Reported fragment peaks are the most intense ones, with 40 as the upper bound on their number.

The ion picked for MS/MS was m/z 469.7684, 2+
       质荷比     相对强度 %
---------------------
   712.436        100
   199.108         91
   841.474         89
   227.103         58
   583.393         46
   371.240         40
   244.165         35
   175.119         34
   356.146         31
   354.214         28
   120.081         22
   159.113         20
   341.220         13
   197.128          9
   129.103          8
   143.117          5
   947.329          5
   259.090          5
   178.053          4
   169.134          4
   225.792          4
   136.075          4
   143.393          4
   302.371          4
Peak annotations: {"y(1)": 175.12, "y(3)": 371.24, "y(5)": 583.39, "y(6)": 712.44, "y(7)": 841.47, "b(2)": 227.10, "b(3)": 356.15, "y(3)-NH3": 354.21, "a(2)": 199.11, "int(VP-CO)": 169.13, "int(VP)": 197.13, "int(EE)": 259.09}
Putative peptide: PEELVPVR
Estimated probability: 99%
Formula: C42H71N11O13
Precursor error: -1.1 ppm
Cleavages seen: 5 of 7
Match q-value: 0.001
Neutral mass: 937.522 Da
Specificity: one end was not made by the enzyme

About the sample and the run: Peptides were generated by digestion with trypsin. The spectra were recorded on Orbitrap Fusion. Peaks come from MaxQuant's processed lists, in which most multiply charged fragments are given as 1+.